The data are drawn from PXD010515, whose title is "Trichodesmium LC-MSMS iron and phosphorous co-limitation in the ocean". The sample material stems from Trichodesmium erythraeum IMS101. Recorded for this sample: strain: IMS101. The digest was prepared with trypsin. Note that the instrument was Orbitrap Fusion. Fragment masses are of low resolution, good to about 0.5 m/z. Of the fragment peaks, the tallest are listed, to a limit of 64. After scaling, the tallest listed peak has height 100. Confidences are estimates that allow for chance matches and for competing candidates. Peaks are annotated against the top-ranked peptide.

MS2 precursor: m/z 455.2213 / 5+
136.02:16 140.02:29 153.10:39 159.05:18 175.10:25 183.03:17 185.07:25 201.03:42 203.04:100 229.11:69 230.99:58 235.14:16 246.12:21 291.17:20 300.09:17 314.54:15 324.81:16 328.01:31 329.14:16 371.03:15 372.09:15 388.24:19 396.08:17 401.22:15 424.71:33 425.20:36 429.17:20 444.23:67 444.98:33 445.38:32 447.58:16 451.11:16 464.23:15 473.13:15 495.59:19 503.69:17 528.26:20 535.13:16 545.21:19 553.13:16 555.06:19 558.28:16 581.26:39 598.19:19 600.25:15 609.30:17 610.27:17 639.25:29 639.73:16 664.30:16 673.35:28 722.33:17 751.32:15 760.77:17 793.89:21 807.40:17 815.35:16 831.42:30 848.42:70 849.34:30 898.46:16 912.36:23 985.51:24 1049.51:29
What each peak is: y1 +R 175.10, y4 +GVL 444.23, y5 +H 581.26, y5(2+) 291.17, y7 +SM(+15.99) 815.35, y8 +P 912.36, b2 +TE 230.99, b3 +P 328.01, b5 +MV 558.28, a2 203.04, a3 300.09, y9 or b19(2+) 1049.51
Suggested sequence: TEPMVINM(+15.99)GPHHPSM(+15.99)HGVLR [80%]; else TEPM(+15.99)VINMGPHHPSM(+15.99)HGVLR [10%]; else TEPM(+15.99)VINM(+15.99)GPHHPSMHGVLR [5%]
Source protein: NAD(P)H-quinone oxidoreductase subunit H (ndhH, Q10VG2)
Protein positions: 8-27
Measured neutral mass: 2271.070 Da